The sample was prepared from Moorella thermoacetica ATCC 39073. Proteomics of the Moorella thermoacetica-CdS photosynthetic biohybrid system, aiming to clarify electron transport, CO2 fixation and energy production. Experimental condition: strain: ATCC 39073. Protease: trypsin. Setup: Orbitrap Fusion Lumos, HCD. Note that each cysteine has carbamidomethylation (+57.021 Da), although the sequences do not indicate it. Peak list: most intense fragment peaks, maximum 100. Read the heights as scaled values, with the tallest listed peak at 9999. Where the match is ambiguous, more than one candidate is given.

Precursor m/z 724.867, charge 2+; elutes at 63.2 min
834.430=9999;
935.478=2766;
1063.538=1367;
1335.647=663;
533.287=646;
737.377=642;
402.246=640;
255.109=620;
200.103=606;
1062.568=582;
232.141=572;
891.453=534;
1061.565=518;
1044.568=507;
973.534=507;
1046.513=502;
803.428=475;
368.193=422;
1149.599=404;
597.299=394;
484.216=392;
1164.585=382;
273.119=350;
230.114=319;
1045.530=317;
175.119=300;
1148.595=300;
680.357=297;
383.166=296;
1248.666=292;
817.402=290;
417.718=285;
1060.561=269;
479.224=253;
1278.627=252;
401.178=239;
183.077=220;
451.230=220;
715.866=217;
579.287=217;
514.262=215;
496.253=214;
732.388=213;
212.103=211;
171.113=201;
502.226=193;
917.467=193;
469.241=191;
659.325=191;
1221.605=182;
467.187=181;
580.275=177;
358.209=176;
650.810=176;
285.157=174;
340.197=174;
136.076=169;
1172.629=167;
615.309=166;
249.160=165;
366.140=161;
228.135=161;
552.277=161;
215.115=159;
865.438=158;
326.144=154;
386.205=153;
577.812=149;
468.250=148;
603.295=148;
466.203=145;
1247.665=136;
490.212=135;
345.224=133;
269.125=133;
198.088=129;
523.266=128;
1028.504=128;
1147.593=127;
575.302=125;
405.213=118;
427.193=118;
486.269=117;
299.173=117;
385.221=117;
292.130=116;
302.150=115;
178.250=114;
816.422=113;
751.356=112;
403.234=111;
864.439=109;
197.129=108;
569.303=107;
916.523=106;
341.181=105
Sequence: IGGGTQTPGFMGIGR
Chance of being right: 0.99
Monoisotopic mass: 1447.7242 Da
Bonds covered: 14 of 14
Interpreted peaks: 175.119 is y1, 232.141 is y2, 345.224 is y3, 402.246 is y4, 533.287 is y5, 680.357 is y6, 737.377 is y7, 834.430 is y8, 417.718 is y8^2+, 935.478 is y9, 1063.538 is y10, 1164.585 is y11, 1221.605 is y12, 1278.627 is y13, 1335.647 is y14, 171.113 is b2, 228.135 is b3, 285.157 is b4, 386.205 is b5, 514.262 is b6, 615.309 is b7, 215.115 is y2-NH3, 385.221 is y4-NH3, 817.402 is y8-NH3, 917.467 is y9-H2O, 1045.530 is y10-H2O, 1046.513 is y10-NH3, 523.266 is y10-H2O^2+, 659.325 is y14-H2O^2+, 368.193 is b5-H2O, 496.253 is b6-H2O, 597.299 is b7-H2O, 358.209 is a5, 486.269 is a6, 715.866 is p-H2O^2+, 212.103 is int. TQ-H2O, 230.114 is int. TQ, 273.119 is int. GGGT, 302.150 is int. PGF, 490.212 is int. PGFMG, 603.295 is int. PGFMGI